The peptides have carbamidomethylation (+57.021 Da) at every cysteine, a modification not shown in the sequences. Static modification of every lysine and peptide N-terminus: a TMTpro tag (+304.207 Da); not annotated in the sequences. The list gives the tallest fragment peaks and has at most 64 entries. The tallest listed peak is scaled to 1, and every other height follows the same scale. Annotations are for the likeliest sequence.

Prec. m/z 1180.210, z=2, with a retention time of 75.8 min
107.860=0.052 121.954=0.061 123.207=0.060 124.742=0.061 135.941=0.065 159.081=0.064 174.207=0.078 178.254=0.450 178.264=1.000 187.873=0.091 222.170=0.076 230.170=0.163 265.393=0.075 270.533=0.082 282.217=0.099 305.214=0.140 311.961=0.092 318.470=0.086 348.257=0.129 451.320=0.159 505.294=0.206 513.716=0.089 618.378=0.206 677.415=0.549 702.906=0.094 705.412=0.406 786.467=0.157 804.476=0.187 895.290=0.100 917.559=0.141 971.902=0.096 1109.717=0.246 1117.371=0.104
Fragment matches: y1 at 451.32, y3 at 677.42, y4 at 1109.72, b2 at 505.29, b3 at 618.38, b4 at 705.41, b5 at 804.48, b6 at 917.56, b5-H2O at 786.47, a1 at 348.26, tag ion at 305.21
Top candidate: AELSVIFADKPEK
ID confidence: near certain, 99%
Runners-up: -
PTMs: only the fixed ones | Bonds covered: 8 of 12 | Protein match: Long-chain-fatty-acid--CoA ligase 1 (Acsl1, P41216) | Position in protein: 194-206 | Observed mass: 2358.405 Da

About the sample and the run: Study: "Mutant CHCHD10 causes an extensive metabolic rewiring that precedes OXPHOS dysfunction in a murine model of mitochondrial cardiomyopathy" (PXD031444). The sample analysed here came from Mus musculus. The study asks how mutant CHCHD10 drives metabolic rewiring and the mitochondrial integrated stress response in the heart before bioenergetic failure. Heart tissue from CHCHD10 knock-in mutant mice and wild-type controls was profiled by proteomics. Experimental condition: material: heart. Proteins were digested with trypsin. Fragmentation by HCD; spectra measured on Orbitrap Fusion Lumos.